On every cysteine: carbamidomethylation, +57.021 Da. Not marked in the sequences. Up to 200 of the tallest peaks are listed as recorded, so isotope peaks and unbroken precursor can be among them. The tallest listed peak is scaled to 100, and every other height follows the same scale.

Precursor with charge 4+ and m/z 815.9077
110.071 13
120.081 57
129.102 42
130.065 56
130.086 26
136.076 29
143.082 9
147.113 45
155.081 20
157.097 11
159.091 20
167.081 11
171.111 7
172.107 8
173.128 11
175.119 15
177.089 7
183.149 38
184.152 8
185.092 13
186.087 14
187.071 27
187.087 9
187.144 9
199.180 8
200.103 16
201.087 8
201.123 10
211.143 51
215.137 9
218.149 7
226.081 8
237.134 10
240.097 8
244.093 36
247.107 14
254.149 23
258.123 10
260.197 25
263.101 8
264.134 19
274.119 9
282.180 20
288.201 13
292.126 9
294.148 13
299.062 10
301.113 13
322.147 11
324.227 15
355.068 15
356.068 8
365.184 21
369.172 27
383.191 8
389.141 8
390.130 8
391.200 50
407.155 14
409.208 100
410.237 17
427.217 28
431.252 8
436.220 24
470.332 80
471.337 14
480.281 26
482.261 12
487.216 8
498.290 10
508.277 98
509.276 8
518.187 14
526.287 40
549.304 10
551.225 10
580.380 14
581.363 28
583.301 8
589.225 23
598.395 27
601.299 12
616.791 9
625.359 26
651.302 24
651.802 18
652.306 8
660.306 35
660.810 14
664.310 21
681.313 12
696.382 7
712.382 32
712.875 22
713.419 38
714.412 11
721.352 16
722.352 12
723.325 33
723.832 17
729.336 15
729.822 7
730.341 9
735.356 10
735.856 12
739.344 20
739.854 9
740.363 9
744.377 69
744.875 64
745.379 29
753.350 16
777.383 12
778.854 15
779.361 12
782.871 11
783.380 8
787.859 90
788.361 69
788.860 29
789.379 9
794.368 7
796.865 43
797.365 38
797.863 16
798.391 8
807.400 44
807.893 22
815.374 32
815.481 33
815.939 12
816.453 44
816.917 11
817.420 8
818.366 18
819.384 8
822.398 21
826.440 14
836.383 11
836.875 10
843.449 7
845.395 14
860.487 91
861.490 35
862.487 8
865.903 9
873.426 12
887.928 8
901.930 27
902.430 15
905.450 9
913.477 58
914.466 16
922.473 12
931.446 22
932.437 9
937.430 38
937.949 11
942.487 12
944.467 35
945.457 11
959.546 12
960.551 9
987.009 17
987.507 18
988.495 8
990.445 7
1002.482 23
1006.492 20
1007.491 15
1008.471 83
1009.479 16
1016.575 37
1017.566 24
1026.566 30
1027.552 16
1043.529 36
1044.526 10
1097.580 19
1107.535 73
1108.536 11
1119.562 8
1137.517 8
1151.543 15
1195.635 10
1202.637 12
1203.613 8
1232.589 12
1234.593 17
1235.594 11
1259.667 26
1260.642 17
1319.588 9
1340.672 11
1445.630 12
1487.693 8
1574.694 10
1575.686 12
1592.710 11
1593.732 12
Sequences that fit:
- AWNATHHIATESWSPLAQGGEGVFDQPLIK, probability 0.99
Modified residues: none; Molecular formula: C148H218N40O44; Monoisotopic mass: 3259.6051 Da; Mass error: -1.0 ppm; Matched intensity: 36%; Backbone bonds with an ion: 22 of 29; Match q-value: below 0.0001
Assigned peaks: 110.071 (imm H) | 120.081 (imm F) | 129.102 (y1-H2O+) | 130.086 (y1-NH3+) | 147.113 (y1+) | 159.091 (imm W) | 187.144 (y3++) | 226.081 (internal-GGE-H2O) | 244.093 (internal-GGE) | 258.123 (b2+) | 260.197 (y2+) | 282.180 (internal-PLA) | 301.113 (internal-GGEG) | 324.227 (internal-PLI) | 410.237 (internal-PLAQ) | 470.332 (y4+) | 471.337 (y4+ iso1) | 480.281 (y8++) | 581.363 (y5-NH3+) | 598.395 (y5+) | 616.791 (b11++) | 651.302 (b12-H2O++) | 651.802 (b12-H2O++ iso1) | 652.306 (b12-H2O++ iso2) | 660.306 (b12++) | 660.810 (b12++ iso1) | 681.313 (b6+) | 696.382 (y6-NH3+) | 713.419 (y6+) | 753.350 (b13++) | 787.859 (b14-H2O++) | 788.361 (b14-H2O++ iso1) | 788.860 (b14-H2O++ iso2) | 796.865 (b14++) | 797.365 (b14++ iso1) | 797.863 (b14++ iso2) | 818.366 (b7+) | 826.440 (y16-NH3++) | 836.383 (b15-H2O++) | 843.449 (y7-NH3+) | 845.395 (b15++) | 860.487 (y7+) | 861.490 (y7+ iso1) | 862.487 (y7+ iso2) | 901.930 (b16++) | 902.430 (b16++ iso1) | 931.446 (b8+) | 959.546 (y8+) | 960.551 (y8+ iso1) | 1002.482 (b9+) | 1006.492 (y19-NH3++) | 1016.575 (y9+) | 1151.543 (b22++) | 1202.637 (y11+) | 1232.589 (b11+) | 1259.667 (y12+) | 1319.588 (b12+) | 1487.693 (b13-H2O+) | 1574.694 (b14-H2O+) | 1575.686 (b14-NH3+) | 1592.710 (b14+)

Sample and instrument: The enzyme used for digestion was trypsin. How were the spectra acquired? On Q Exactive, using HCD.